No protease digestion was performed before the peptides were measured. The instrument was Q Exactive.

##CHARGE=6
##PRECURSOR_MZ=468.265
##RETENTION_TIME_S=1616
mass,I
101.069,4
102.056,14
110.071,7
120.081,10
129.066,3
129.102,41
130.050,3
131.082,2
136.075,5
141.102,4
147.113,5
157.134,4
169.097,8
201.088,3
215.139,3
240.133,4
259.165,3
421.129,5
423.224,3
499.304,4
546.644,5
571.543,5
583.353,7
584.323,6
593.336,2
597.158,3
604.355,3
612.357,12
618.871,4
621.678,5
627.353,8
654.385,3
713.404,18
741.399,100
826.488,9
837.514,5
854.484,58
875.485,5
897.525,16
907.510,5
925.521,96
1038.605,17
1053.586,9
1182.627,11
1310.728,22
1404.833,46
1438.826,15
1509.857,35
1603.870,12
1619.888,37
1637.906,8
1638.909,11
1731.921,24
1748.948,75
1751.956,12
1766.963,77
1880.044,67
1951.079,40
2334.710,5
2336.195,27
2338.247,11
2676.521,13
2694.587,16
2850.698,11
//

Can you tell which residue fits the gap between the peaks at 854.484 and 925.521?
Gap of 71.037 observed, consistent with residue mass 71.037 for alanine (A).

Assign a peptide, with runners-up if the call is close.
RRVAEELALEQAKKESEHQRRLK
Assignment confidence: very strong, 99%

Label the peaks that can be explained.
| m/z | ion |
|---|---|
| 101.069 | immonium Q |
| 102.056 | immonium E |
| 110.071 | immonium H |
| 129.102 | y1-H2O |
| 147.113 | y1 |
| 201.088 | int AE |
| 546.644 | y13^3 |
| 584.323 | b10^2 |
| 612.357 | b5 |
| 627.353 | y15^3 |
| 713.404 | a6 |
| 741.399 | b6 |
| 826.488 | a7 |
| 837.514 | y6 |
| 854.484 | b7 |
| 897.525 | a8 |
| 907.510 | b8-H2O |
| 925.521 | b8 |
| 1038.605 | b9 |
| 1053.586 | y8 |
| 1182.627 | y9 |
| 1310.728 | y10 |
| 1438.826 | y11 |
| 1509.857 | y12 |
| 1637.906 | y13 |
| 1638.909 | y13 13C |
| 1748.948 | y14-H2O |
| 1766.963 | y14 |
| 1880.044 | y15 |
| 1951.079 | y16 |

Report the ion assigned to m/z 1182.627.
The ion y9 accounts for m/z 1182.627: the last 9 residues (ESEHQRRLK), charge 1+.

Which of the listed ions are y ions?
y1, y6, y8, y9, y10, y11, y12, y13, y14, y15 and y16.

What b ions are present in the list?
b5, b6, b7, b8, b9 and b10.

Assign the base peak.
Peak m/z 741.399 -> b6: the first 6 residues (RRVAEE), charge 1+.